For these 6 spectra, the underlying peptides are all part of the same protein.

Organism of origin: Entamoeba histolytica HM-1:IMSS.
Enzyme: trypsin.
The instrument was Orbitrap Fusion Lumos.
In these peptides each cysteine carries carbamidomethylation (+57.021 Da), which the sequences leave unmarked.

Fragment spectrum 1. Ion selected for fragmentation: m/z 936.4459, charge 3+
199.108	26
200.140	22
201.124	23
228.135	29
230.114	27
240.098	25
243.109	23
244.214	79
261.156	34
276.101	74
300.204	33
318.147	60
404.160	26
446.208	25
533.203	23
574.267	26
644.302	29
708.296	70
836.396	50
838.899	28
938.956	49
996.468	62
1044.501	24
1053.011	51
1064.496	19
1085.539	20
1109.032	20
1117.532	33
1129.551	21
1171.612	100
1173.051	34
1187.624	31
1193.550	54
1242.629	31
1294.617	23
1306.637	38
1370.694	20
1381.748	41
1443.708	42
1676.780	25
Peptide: GLM[Oxidation]QQELDSLNQQIEEVKGM[Oxidation]NENK [0.99]
Interpreted peaks: 200.140 -> internal LN-CO | 201.124 -> internal SL | 228.135 -> internal LN | 243.109 -> internal NQ | 261.156 -> y2 | 276.101 -> internal M[Oxidation]Q | 318.147 -> b3 | 404.160 -> internal M[Oxidation]QQ | 446.208 -> b4 | 533.203 -> internal M[Oxidation]QQE | 574.267 -> b5 | 644.302 -> y6-CH4SO | 708.296 -> y6 | 836.396 -> y7 | 838.899 -> y14++ | 938.956 -> y16++ | 996.468 -> y17++ | 1044.501 -> y18-NH3++ | 1053.011 -> y18++ | 1064.496 -> y9 | 1085.539 -> y19-CH4SO++ | 1109.032 -> y19-NH3++ | 1117.532 -> y19++ | 1129.551 -> y10-CH4SO | 1173.051 -> y20-NH3++ | 1193.550 -> y10 | 1242.629 -> y11-CH4SO | 1306.637 -> y11 | 1370.694 -> y12-CH4SO | 1676.780 -> y14

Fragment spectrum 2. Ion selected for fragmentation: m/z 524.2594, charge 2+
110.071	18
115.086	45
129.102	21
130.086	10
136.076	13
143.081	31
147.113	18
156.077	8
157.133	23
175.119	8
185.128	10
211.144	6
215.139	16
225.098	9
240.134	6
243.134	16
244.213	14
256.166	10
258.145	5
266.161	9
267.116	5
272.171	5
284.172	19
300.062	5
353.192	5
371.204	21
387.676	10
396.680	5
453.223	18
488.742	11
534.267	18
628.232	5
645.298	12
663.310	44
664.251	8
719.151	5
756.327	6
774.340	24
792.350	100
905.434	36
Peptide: AAIEEYSHK [0.99]
Interpreted peaks: 110.071 -> Imm-H | 115.086 -> a2 | 129.102 -> y1-H2O | 130.086 -> y1-NH3 | 136.076 -> Imm-Y | 143.081 -> b2 | 147.113 -> y1 | 157.133 -> internal AI-CO | 185.128 -> internal AI | 215.139 -> internal IE-CO | 225.098 -> internal SH | 243.134 -> internal IE | 256.166 -> b3 | 266.161 -> y2-H2O | 284.172 -> y2 | 353.192 -> y3-H2O | 371.204 -> y3 | 387.676 -> y6-H2O++ | 396.680 -> y6++ | 453.223 -> y7++ | 488.742 -> y8++ | 534.267 -> y4 | 645.298 -> y5-H2O | 663.310 -> y5 | 774.340 -> y6-H2O | 792.350 -> y6 | 905.434 -> y7

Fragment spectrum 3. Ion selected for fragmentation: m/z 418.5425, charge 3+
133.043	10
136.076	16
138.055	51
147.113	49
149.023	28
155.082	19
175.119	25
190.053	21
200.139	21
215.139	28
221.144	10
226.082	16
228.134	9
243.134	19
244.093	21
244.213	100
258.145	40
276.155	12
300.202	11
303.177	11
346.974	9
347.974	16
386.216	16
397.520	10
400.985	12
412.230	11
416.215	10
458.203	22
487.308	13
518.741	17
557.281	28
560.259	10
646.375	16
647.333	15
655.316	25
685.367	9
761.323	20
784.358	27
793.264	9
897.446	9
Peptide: IENLENEHQK [0.99]
Interpreted peaks: 147.113 -> y1 | 215.139 -> a2 | 243.134 -> b2 | 258.145 -> y2-NH3 | 412.230 -> y3 | 655.316 -> y5 | 784.358 -> y6 | 897.446 -> y7

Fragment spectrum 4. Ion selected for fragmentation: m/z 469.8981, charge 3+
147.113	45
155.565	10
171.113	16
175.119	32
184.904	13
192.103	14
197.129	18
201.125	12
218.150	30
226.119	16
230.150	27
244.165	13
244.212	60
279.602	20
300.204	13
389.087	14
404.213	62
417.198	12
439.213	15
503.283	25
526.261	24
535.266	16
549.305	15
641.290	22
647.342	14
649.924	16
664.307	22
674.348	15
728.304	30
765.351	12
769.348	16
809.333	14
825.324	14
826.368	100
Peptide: TKIDEM[Oxidation]NGVGEAK [0.99]
Interpreted peaks: 147.113 -> y1 | 201.125 -> y2-NH3 | 218.150 -> y2 | 230.150 -> b2 | 404.213 -> y4 | 503.283 -> y5 | 674.348 -> y7

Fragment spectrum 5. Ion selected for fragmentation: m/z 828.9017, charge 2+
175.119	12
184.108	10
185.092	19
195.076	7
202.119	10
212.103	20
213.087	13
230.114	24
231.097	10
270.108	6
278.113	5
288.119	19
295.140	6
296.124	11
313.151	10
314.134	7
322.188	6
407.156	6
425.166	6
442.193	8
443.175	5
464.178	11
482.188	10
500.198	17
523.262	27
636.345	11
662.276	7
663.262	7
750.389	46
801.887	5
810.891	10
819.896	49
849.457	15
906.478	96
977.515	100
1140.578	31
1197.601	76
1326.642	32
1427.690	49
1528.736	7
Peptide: QTTEGYAGVNISNFR [0.99]
Interpreted peaks: 175.119 -> y1 | 202.119 -> a2 | 212.103 -> b2-H2O | 213.087 -> b2-NH3 | 230.114 -> b2 | 231.097 -> internal TE | 270.108 -> internal TEG-H2O | 288.119 -> internal TEG | 313.151 -> b3-H2O | 314.134 -> b3-NH3 | 322.188 -> y2 | 442.193 -> b4-H2O | 443.175 -> b4-NH3 | 500.198 -> b5-NH3 | 523.262 -> y4 | 636.345 -> y5 | 662.276 -> b6-H2O | 663.262 -> b6-NH3 | 750.389 -> y6 | 819.896 -> precursor-H2O++ | 849.457 -> y7 | 906.478 -> y8 | 977.515 -> y9 | 1140.578 -> y10 | 1197.601 -> y11 | 1326.642 -> y12 | 1427.690 -> y13 | 1528.736 -> y14

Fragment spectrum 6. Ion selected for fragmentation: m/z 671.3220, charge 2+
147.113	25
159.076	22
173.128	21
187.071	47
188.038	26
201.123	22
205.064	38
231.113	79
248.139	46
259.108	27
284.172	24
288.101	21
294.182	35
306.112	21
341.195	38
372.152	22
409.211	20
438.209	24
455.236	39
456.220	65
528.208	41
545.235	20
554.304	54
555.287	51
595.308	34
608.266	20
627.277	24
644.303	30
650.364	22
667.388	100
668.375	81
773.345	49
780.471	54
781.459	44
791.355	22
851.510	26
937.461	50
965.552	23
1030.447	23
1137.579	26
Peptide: GM[Oxidation]TVNDISVDFK [0.99]
Interpreted peaks: 147.113 -> y1 | 205.064 -> b2 | 288.101 -> b3-H2O | 294.182 -> y2 | 306.112 -> b3 | 409.211 -> y3 | 595.308 -> y5 | 937.461 -> y8 | 1030.447 -> b10-H2O | 1137.579 -> y10
Likely interfering peptide: QFEGTVEAGENAIIVNGHK (3+, m/z 671.67): 284.172 -> y2 | 341.195 -> y3 | 455.236 -> y4 | 554.304 -> y5 | 667.388 -> y6 | 780.471 -> y7 | 791.355 -> b7 | 851.510 -> y8 | 965.552 -> y9

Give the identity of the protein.
Cortexillin II, putative (EHI_103430, C4LVI7).

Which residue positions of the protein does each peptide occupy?
GMTVNDISVDFK (49-60), QTTEGYAGVNISNFR (168-182), GLMQQELDSLNQQIEEVKGMNENK (313-336), AAIEEYSHK (352-360), IENLENEHQK (375-384), TKIDEMNGVGEAK (559-571).

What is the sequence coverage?
83 out of 584 residues (14%).